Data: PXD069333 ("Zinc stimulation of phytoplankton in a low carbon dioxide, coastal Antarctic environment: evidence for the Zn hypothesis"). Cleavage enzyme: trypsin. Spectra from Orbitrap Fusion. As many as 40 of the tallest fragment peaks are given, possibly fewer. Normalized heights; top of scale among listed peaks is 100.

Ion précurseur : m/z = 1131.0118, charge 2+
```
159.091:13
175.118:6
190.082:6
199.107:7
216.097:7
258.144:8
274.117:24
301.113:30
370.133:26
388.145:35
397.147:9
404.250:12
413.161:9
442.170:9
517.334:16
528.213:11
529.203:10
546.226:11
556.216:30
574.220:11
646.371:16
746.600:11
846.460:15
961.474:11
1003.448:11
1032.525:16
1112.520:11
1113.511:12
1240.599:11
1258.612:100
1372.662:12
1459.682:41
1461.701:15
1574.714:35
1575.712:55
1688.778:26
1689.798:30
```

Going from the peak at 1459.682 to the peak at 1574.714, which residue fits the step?
Observed 115.032, residue mass 115.027, matched to aspartate (D).

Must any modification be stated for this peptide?
No, there is none to report.

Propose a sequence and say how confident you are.
1. DGQSWLDSNPEADAEEIKEK - 0.99

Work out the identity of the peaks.
1258.612 y11, 1575.712 y14 iso1, 1459.682 y13, 388.145 b4, 1574.714 y14, 556.216 b5-18, 301.113 b3, 370.133 b4-18, 274.117 int. SW, 517.334 y4, 1032.525 y9, 646.371 y5, 846.460 y7, 159.091 W immonium, 1372.662 y12, 404.250 y3, 961.474 y8, 1240.599 y11-18, 574.220 b5, 546.226 a5, 258.144 y2-18, 216.097 int. QS

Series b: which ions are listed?
b3, b4 and b5.

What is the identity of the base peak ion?
mz=1258.612; ion=y11; description=the last 11 residues (PEADAEEIKEK), charge 1+

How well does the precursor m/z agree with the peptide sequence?
Compared with the calculated m/z (1131.0139), the error amounts to -1.8 ppm.

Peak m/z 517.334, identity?
For m/z 517.334, the assignment is y4: the last 4 residues (IKEK), charge 1+.